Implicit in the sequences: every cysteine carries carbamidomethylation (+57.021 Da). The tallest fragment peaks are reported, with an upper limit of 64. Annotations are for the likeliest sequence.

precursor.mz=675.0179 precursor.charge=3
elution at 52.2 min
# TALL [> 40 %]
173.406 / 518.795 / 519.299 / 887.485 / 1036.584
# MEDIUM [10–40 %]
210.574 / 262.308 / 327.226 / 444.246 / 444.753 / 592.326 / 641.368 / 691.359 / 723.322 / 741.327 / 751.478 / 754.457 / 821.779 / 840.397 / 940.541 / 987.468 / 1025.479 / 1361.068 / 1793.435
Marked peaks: 641.368 -> y5, 754.457 -> y6 +L, 1036.584 -> y9 +PGQ, 518.795 -> y9++, 592.326 -> y10++ +F, 741.327 -> b6, 840.397 -> b7 +V, 987.468 -> b8 +F, 723.322 -> b6-H2O, 519.299 -> y9++ iso1
Ranking:
1) FPM(+15.99)TFTVFPGQLFSLFK: very likely, 90%
Formula: C101H143N19O23S
Theoretical neutral mass: 2022.0325 Da
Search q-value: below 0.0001
Source protein: Leucine-specific-binding protein (livK, A0A0D8FQH3)
Location: 267-283
Order taken from the database: F1-T6, P9-Q11, F13-K17

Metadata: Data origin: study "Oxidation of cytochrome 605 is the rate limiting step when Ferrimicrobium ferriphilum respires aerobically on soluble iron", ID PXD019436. Species of origin: Ferrimicrobium acidiphilum DSM 19497. The sample: strain: DSM 19497; material: cells. The digesting enzyme was trypsin. Acquisition details: instrument Orbitrap Fusion, fragmentation HCD.